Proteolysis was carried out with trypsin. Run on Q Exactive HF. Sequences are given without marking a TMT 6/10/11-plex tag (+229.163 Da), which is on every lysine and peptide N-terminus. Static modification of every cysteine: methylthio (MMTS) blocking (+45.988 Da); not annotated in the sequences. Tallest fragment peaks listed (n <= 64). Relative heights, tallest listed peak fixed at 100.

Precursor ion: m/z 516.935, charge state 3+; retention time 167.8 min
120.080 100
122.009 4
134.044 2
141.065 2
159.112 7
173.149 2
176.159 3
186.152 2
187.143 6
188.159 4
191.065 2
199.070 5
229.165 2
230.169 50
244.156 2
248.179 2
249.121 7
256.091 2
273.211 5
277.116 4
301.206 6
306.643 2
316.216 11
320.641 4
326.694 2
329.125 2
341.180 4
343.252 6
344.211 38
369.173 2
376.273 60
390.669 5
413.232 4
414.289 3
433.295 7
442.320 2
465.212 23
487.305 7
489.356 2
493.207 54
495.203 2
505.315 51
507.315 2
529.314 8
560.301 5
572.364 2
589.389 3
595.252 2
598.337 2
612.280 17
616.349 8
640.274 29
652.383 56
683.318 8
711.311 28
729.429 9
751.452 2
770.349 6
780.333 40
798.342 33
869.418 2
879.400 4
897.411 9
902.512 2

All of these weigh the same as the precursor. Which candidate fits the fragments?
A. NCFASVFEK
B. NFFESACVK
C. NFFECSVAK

A; NCFASVFEK. Match counts for b and y ions: 11 for A, 2 for B and 2 for C.

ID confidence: very strong, 99%
Peak labels: y1 at 376.273; y2 at 505.315; y3 at 652.383; y3(2+) at 326.694; y4 at 751.452; b1 at 344.211; b2 at 493.207; b3 at 640.274; b4 at 711.311; b5 at 798.342; b6 at 897.411; y2-H2O at 487.305; y2-H2O(2+) at 244.156; b5-H2O at 780.333; b6-H2O at 879.400; a1 at 316.216; a2 at 465.212; a3 at 612.280; a4 at 683.318; a5 at 770.349; a6 at 869.418; int FE-CO at 249.121; int FE at 277.116; imm F at 120.080; intact tag at 230.169